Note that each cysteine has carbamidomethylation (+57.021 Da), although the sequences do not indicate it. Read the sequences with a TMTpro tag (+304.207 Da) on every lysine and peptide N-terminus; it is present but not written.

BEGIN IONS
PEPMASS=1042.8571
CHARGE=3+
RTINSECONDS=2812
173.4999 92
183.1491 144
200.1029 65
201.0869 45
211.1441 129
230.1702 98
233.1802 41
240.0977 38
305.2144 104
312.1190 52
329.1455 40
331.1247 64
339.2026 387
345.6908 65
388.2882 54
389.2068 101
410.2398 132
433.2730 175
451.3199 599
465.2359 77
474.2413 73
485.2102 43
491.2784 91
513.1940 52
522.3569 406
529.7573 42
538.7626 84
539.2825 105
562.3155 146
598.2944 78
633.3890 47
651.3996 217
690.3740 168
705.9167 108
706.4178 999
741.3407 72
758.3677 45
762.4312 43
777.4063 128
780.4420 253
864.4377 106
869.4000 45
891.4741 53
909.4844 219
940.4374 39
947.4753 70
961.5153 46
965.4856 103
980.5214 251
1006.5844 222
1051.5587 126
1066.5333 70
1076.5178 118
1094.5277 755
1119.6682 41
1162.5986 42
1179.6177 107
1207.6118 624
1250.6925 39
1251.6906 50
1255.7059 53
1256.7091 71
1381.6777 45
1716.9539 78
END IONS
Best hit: QEQSSTEIPLQAESDQAAEEEAK
Chance of being right: 0.99
Chemical formula: C118[13C]14H214N30[15N]4O52; Mass error: -0.1 ppm; Intensity explained: 67%; Bond coverage: 17 of 22; Organism: Rattus norvegicus; Order taken from the database: P9-E13, S14-D15
Marked peaks: 183.15: IP-CO internal, 200.10: QA internal, 201.09: AE internal, 211.14: IP internal, 305.21: whole tag, 329.15: QAE internal, 331.12: SDQ internal, 339.20: PLQ internal, 410.24: PLQA internal, 433.27: b_1, 451.32: y_1, 522.36: y_2, 539.28: PLQAE internal, 562.32: b_2, 633.39: y_3-H2O, 651.40: y_3, 690.37: b_3, 762.43: y_4-H2O, 777.41: b_4, 780.44: y_4, 864.44: b_5, 891.47: y_5-H2O, 909.48: y_5, 947.48: b_6-H2O, 965.49: b_6, 980.52: y_6, 1051.56: y_7, 1066.53: a_7, 1076.52: b_7-H2O, 1094.53: b_7, 1162.60: y_8-NH3, 1179.62: y_8, 1207.61: b_8, 1381.68: y_10

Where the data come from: The biological source of the sample is Rattus norvegicus. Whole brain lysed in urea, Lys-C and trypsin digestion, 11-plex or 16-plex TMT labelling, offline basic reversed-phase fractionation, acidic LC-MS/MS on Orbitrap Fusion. Sample details: material: whole brain. The protease here was trypsin. Mass spectrometer Orbitrap Fusion, fragmentation HCD.